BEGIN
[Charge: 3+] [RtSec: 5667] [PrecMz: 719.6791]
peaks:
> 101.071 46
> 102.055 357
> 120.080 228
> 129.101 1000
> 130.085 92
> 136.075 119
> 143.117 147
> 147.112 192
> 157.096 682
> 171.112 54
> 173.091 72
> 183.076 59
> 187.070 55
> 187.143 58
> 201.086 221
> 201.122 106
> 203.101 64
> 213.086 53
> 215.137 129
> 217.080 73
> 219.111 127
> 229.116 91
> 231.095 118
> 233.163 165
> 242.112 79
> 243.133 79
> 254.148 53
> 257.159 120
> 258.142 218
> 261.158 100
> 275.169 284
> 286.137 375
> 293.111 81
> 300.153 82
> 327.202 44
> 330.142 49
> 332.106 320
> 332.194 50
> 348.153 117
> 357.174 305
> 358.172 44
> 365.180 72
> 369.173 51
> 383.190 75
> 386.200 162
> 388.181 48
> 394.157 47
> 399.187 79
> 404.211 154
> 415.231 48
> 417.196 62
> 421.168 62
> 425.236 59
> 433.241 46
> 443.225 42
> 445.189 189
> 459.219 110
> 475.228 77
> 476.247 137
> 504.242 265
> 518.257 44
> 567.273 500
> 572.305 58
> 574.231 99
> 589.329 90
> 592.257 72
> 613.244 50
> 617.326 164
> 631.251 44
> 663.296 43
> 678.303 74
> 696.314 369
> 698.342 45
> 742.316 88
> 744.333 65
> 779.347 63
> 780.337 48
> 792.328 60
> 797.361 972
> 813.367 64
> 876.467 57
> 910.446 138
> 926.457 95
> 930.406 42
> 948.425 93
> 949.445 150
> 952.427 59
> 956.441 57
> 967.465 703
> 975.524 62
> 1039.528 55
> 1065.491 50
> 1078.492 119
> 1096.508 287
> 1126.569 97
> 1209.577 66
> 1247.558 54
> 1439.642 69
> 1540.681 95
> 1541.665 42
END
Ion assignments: 101.071: Q immonium; 102.055: E immonium; 120.080: F immonium; 129.101: a2; 130.085: y1-NH3; 136.075: Y immonium; 143.117: internal-GL-CO; 147.112: y1; 157.096: b2; 171.112: internal-GL; 173.091: internal-EA-CO; 183.076: internal-EA-H2O; 187.070: internal-EG; 187.143: internal-IT-CO; 201.086: internal-EA; 201.122: internal-VE-CO; 203.101: internal-TE-CO; 213.086: internal-TE-H2O; 215.137: internal-IT; 217.080: internal-TD; 219.111: internal-AF; 229.116: internal-VE; 231.095: internal-TE; 233.163: internal-FI-CO; 243.133: internal-LE; 257.159: y2-H2O; 258.142: a3; 261.158: internal-FI; 275.169: y2; 286.137: b3; 293.111: internal-EY; 300.153: internal-VEA; 330.142: internal-EAF-H2O; 332.106: internal-TDD; 332.194: internal-AFI; 348.153: internal-EAF; 357.174: b4; 386.200: y3-H2O; 394.157: internal-TEY; 399.187: y6^2; 404.211: y3; 421.168: internal-YEQ; 433.241: internal-AFIT; 445.189: internal-ITDD; 475.228: y8-H2O^2; 476.247: a5; 504.242: b5; 567.273: y4; 589.329: a6; 617.326: b6; 678.303: y5-H2O; 696.314: y5; 779.347: y6-H2O; 780.337: y6-NH3; 797.361: y6; 910.446: y7; 930.406: b9-H2O; 948.425: b9; 967.465: y8; 1078.492: y9-H2O; 1096.508: y9; 1439.642: y12; 1540.681: y13
Call: GVEAFITDDLEGLTEYEQK
Probability correct: 99%
Modified residues: none; Formula: C95H145N21O36; Theoretical neutral mass: 2156.0161 Da; Precursor error: -0.3 ppm; Intensity explained: 83%; Bond coverage: 16 of 18; Observed mass: 2156.015 Da; Stretches of unproven order: G1-V2

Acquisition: Sample origin: Marchantia polymorpha. Sample conditions: run type: fraction series; material: thallus with rhizoids; pooled conditions: Tak-1, Tak-2, Mpfer-1, Mpmri-1; extract: strong cation exchange fractionation; fraction: SCX fraction 7. For digestion, trypsin was used. Recorded with HCD fragmentation (instrument: Q Exactive Plus).